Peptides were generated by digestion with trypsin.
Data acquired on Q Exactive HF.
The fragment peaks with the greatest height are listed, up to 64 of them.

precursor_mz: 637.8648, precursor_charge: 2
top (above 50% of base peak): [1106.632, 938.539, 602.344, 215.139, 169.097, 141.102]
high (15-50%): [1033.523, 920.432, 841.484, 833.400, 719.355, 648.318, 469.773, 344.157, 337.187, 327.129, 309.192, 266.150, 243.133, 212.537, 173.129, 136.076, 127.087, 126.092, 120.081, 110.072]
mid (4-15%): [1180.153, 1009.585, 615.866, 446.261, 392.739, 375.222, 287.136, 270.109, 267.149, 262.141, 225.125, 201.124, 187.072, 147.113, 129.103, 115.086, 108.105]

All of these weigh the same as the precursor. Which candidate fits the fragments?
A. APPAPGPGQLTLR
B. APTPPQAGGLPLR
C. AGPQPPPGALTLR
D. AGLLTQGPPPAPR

Choice A (APPAPGPGQLTLR). Matching b and y ions: 10 for A, 3 for B, 1 for C and 1 for D.

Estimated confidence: firm, 99%
Fragment assignments: 141.102 -> a2, 169.097 -> b2, 215.139 -> internal LT, 266.150 -> b3, 309.192 -> a4, 337.187 -> b4, 392.739 -> y7(2+), 469.773 -> y9(2+), 602.344 -> y12(2+), 841.484 -> y8, 938.539 -> y9, 1009.585 -> y10, 1106.632 -> y11